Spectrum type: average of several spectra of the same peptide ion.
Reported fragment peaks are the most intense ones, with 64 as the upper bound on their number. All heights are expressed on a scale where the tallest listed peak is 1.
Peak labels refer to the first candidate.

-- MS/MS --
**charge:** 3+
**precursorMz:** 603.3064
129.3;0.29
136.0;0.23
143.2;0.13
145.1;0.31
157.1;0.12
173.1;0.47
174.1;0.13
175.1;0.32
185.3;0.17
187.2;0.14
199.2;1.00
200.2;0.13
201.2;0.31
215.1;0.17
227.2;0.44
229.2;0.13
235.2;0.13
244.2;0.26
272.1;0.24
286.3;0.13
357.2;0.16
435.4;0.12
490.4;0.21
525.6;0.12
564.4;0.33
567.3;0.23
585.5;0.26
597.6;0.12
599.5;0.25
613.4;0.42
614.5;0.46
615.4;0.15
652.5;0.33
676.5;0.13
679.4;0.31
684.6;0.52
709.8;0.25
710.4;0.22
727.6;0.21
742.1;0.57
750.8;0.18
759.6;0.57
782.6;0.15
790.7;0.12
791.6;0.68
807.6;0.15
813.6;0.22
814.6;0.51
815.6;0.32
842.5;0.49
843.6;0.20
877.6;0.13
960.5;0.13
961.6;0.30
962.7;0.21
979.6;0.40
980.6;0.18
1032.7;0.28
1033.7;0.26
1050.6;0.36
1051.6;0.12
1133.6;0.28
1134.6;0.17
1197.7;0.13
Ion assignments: 175.1 y1; 435.4 y3; 564.4 y4; 679.4 y5; 842.5 y6; 979.6 y7; 490.4 y7²⁺; 1050.6 y8; 1197.7 y9; 599.5 y9²⁺; 684.6 y11²⁺; 742.1 y12²⁺; 791.6 y13²⁺; 227.2 b2; 157.1 y1-H2O; 782.6 y13-H2O²⁺; 199.2 a2; 597.6 precursor-H2O³⁺; 843.6 y6 iso1; 980.6 y7 iso1; 1051.6 y8 iso1
Match: LIVDGIM(ox)AHYDEIFR
Probability: 99%
Modified residues: oxidation on M7 | Calculated monoisotopic mass: 1806.8975 Da | Share of listed intensity explained: 41% | Bonds covered: 11 of 14 | Residues the ladder does not order: G5-I6, I13-F14

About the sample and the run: The material is from Zea mays. Fragmentation type: HCD. Low-resolution MS/MS; allow 0.5 m/z on fragment masses.